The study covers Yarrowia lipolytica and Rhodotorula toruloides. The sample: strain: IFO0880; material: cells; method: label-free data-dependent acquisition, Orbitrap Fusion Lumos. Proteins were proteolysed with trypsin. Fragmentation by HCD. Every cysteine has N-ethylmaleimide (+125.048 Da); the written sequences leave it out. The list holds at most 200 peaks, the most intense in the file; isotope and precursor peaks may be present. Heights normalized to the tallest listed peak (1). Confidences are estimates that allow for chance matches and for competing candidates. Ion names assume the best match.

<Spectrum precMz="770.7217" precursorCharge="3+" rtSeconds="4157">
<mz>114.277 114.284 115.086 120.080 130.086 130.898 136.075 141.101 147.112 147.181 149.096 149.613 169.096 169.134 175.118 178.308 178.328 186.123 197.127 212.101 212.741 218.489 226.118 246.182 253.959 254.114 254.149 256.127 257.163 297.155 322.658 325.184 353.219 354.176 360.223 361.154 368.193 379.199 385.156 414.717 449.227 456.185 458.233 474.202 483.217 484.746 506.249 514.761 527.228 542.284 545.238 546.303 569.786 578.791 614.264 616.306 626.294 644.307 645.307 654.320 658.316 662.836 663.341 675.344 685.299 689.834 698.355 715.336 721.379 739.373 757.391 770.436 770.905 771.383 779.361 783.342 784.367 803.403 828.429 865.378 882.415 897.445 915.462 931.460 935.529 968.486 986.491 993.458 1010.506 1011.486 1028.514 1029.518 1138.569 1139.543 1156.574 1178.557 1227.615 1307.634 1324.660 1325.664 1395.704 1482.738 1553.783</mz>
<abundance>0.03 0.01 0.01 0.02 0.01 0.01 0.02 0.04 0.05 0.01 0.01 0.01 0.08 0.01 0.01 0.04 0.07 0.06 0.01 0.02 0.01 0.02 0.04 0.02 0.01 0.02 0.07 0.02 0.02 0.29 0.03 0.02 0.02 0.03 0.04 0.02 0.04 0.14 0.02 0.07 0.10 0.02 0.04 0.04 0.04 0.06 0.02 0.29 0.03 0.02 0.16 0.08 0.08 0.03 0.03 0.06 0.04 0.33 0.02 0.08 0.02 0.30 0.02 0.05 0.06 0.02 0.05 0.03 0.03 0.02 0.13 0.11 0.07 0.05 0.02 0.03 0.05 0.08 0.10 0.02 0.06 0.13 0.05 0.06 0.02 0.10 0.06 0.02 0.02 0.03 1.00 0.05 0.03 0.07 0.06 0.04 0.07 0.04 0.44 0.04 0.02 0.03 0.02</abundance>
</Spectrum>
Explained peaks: {"147.112": "y1", "246.182": "y2", "360.223": "y3", "546.303": "y4", "675.344": "y5", "803.403": "y6", "931.460": "y7", "1028.514": "y8", "514.761": "y8++", "1156.574": "y9", "578.791": "y9++", "1227.615": "y10", "1324.660": "y11", "662.836": "y11++", "1395.704": "y12", "698.355": "y12++", "1482.738": "y13", "1553.783": "y14", "474.202": "b5", "545.238": "b6", "644.307": "b7", "757.391": "b8", "828.429": "b9", "915.462": "b10", "986.491": "b11", "130.086": "y1-NH3", "658.316": "y5-NH3", "1010.506": "y8-H2O", "1011.486": "y8-NH3", "506.249": "y8-NH3++", "1138.569": "y9-H2O", "1139.543": "y9-NH3", "569.786": "y9-H2O++", "1307.634": "y11-NH3", "654.320": "y11-NH3++", "689.834": "y12-NH3++", "254.114": "b3-H2O", "385.156": "b4-H2O", "456.185": "b5-H2O", "527.228": "b6-H2O", "626.294": "b7-H2O", "739.373": "b8-H2O", "897.445": "b10-H2O", "968.486": "b11-H2O", "141.101": "int(AP-CO)", "169.096": "int(AP)", "226.118": "int(QP)", "256.127": "int(SAP)", "297.155": "int(PAQ)", "354.176": "int(QPQ)", "361.154": "int(SMAA)", "368.193": "int(APAQ)", "483.217": "int(PQQE)", "783.342": "int(PQQEWN)", "645.307": "b7 isotope", "663.341": "y11++ isotope", "1029.518": "y8 isotope", "1325.664": "y11 isotope"}
Candidate: PSSMAAVLASAPAQPQQEWNVK (confident, 99%)
Mods: none
Molecular formula: C101H160N28O32S
Calculated mass: 2309.1474 Da
Intensity explained: 75%
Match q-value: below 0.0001
Residues the ladder does not order: P1-A5